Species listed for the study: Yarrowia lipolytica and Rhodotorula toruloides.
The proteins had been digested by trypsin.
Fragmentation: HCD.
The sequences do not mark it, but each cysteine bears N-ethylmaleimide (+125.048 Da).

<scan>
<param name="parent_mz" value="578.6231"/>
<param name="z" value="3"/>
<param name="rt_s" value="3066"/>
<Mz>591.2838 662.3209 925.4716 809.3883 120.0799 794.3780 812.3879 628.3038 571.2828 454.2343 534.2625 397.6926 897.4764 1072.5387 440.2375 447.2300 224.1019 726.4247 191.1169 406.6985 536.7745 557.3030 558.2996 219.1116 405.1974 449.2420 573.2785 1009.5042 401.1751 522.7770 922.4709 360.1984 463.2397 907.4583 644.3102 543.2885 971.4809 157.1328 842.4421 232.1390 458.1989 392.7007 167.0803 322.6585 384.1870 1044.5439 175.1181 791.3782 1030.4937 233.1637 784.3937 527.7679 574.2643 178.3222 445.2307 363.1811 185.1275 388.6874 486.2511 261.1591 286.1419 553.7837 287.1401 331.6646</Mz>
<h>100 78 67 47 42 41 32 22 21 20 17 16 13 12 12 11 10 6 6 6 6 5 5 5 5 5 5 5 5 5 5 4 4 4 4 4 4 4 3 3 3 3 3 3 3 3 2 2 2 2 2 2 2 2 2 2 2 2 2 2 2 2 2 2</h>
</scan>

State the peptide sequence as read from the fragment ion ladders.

Neutral precursor mass: 1732.847 Da, from m/z 578.6231 at charge 3+.

We read the y series from the C-terminus, starting from water plus a proton (19.018):
y1 175.1181: +156.1003 = R
y2 232.1390: +57.0209 = G
y3 360.1984: +128.0594 = Q
y4 447.2300: +87.0316 = S
y5 534.2625: +87.0325 = S
y6 591.2838: +57.0213 = G
y7 662.3209: +71.0371 = A
y8 809.3883: +147.0674 = F
y9 922.4709: +113.0826 = L/I
y10 1009.5042: +87.0333 = S
How far from the last y ion to MH+? 724.35 = a stretch that the mass alone does not identify

b ladder, starting at 1.007 for a proton, read from the N-terminus:
b 401.1751: +400.1678 = a stretch that the mass alone does not identify
b 458.1989: +57.0238 = G
b 571.2828: +113.0839 = L/I
b 628.3038: +57.0210 = G
b 812.3879: +184.0841 = possibly P + S (order not shown)
b 925.4716: +113.0837 = L/I
b 1072.5387: +147.0671 = F

Between the cleavages of b 628.3038 and y 1009.5042, by the precursor mass: 97.05 = P

Result: (400.1678 Da)GLGPSLFAGSSQGR, incomplete where a mass is shown. Any L could be I.

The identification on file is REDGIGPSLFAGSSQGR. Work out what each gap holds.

RED accounts for the 400.1678 gap (calc. 400.171).
The whole peptide comes to 1732.849 Da, against 1732.847 measured.

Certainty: secure, 99%
Interpreted peaks:
591.28: y6
662.32: y7
925.47: b9
809.39: y8
120.08: imm. F
794.38: b8-H2O
812.39: b8
628.30: b6
571.28: b5
454.23: b9-H2O^2+
534.26: y5
397.69: b8-H2O^2+
897.48: a9
1072.54: b10
447.23: y4
191.12: int. FA-CO
406.70: b8^2+
536.77: b10^2+
219.11: int. FA
405.20: y8^2+
573.28: y6-H2O
1009.50: y10
401.18: b3
922.47: y9
360.20: y3
463.24: b9^2+
907.46: b9-H2O
543.29: a5
232.14: y2
458.20: b4
322.66: y7-H2O^2+
1044.54: a10
175.12: y1
791.38: y8-H2O
233.16: int. LF-CO
784.39: a8
527.77: b10-H2O^2+
445.23: y14^3+
363.18: b7^2+
261.16: int. LF
286.14: b5^2+
553.78: y11^2+
287.14: y6-H2O^2+
331.66: y7^2+